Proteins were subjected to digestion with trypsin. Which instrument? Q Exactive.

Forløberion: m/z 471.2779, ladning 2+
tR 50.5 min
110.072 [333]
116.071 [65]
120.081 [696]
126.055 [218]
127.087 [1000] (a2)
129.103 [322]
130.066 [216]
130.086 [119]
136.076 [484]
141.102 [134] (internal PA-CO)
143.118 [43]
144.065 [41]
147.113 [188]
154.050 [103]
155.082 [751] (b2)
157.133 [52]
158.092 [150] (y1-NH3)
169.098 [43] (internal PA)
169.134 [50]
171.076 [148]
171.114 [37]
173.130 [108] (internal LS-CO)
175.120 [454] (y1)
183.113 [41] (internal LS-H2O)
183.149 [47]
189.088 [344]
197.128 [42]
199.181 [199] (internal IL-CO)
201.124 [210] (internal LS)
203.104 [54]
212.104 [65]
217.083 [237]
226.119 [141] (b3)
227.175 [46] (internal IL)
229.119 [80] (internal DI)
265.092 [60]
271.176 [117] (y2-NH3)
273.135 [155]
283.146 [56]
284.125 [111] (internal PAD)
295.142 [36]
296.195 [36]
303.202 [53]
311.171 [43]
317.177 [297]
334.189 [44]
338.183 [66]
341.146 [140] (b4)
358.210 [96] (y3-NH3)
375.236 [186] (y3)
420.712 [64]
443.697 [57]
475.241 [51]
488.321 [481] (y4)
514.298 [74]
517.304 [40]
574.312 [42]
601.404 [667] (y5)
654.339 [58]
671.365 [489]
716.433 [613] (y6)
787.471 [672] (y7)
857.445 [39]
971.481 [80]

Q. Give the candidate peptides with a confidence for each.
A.
1. GPADILSIR: 0.99
Likely co-fragmented peptide: SELINWPVHYR (3+), giving 217.083 is b2 | 338.183 is y2 | 475.241 is y3 | 574.312 is y4 | 671.365 is y5 | 857.445 is y6 | 971.481 is y7